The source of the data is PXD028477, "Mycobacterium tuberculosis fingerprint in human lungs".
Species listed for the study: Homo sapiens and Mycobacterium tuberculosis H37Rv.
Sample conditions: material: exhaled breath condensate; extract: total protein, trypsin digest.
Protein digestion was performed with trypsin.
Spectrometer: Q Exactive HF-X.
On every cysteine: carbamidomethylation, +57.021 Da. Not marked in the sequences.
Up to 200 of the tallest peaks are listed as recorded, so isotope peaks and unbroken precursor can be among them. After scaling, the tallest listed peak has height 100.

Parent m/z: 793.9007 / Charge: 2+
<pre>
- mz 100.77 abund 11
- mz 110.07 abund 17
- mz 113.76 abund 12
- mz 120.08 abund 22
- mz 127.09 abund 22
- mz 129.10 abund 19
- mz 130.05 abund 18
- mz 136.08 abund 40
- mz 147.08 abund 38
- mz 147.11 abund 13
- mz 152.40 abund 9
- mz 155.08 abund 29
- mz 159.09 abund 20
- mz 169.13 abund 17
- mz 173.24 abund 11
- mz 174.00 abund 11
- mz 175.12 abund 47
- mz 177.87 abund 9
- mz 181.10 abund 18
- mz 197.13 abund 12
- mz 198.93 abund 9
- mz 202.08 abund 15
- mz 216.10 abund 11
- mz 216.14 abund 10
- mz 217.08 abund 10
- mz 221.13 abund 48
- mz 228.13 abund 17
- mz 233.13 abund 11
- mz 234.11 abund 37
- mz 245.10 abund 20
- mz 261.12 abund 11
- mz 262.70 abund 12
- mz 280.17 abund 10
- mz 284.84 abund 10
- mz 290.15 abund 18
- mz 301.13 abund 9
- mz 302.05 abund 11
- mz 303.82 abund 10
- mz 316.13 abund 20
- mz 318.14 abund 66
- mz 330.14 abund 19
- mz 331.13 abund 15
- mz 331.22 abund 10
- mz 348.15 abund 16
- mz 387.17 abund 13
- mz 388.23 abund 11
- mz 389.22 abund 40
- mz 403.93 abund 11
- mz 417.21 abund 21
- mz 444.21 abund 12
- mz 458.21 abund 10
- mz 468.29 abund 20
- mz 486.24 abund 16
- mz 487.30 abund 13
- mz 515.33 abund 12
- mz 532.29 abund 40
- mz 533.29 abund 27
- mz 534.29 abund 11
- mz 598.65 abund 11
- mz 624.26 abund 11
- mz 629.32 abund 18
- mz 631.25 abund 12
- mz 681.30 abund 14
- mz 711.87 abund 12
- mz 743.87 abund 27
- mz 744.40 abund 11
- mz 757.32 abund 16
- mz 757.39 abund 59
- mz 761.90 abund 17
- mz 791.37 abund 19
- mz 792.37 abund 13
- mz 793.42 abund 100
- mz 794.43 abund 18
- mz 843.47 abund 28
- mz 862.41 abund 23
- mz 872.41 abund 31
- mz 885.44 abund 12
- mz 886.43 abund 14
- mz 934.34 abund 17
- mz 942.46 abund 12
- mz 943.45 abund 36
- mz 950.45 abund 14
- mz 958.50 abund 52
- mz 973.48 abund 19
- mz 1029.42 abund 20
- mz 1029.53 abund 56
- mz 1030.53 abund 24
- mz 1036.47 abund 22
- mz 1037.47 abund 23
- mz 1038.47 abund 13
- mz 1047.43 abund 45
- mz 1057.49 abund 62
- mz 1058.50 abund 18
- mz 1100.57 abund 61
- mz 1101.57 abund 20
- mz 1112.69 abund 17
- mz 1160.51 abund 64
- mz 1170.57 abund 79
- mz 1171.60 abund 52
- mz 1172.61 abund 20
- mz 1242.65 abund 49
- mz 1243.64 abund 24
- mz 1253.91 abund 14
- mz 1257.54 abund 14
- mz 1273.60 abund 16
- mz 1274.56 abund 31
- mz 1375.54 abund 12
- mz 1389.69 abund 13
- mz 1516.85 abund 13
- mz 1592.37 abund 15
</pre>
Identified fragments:
y1 +R 175.12
y2 +D 290.15
y5 +PLE 629.32
y7 +GA 757.39
y8 +D 872.41
y9 +A 943.45
y10 +N 1057.49
y11 +I 1170.57
b2 +GP 155.08
b3 +Y 318.14
b4 +V 417.21
a2 127.09
a4 389.22
Y immonium 136.08
y10 iso1 1058.50
Shortlist:
* GPYVINADGAPLEDR (90%)
Modified residues: none
Molecular formula: C69H107N19O24
Monoisotopic mass: 1585.7736 Da
Bonds covered: 10 of 14
From protein: Lipoprotein LpqB (lpqB, P9WK37)
Residues: 282-296
Residues whose order the peaks leave open: G1-P2, G9-A10, P11-E13